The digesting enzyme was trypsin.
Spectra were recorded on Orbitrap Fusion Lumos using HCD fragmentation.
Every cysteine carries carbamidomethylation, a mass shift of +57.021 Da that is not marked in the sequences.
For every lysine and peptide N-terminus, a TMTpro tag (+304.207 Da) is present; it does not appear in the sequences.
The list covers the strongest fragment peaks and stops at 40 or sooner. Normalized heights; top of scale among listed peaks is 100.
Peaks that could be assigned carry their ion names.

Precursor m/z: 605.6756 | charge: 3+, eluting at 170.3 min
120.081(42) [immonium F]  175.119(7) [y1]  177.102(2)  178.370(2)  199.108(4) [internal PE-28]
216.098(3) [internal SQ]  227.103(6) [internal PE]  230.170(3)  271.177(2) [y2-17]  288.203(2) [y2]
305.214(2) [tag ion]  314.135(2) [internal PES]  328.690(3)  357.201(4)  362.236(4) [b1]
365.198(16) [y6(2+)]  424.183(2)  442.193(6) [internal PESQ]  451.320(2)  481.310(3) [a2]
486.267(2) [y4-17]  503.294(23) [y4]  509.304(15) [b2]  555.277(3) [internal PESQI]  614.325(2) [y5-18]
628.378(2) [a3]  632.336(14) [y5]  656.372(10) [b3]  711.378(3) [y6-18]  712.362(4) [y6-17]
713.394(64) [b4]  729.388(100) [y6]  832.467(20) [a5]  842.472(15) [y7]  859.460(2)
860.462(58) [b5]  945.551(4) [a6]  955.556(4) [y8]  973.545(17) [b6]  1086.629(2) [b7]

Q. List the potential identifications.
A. GFFGFLLPESQIR
Confidence: 99%
Could also be: nothing close

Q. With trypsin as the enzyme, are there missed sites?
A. None.

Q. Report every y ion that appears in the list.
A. y1, y2, y4, y5, y6, y7 and y8.

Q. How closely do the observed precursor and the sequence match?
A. The calculated m/z comes out at 605.6757, for an error of -0.1 ppm.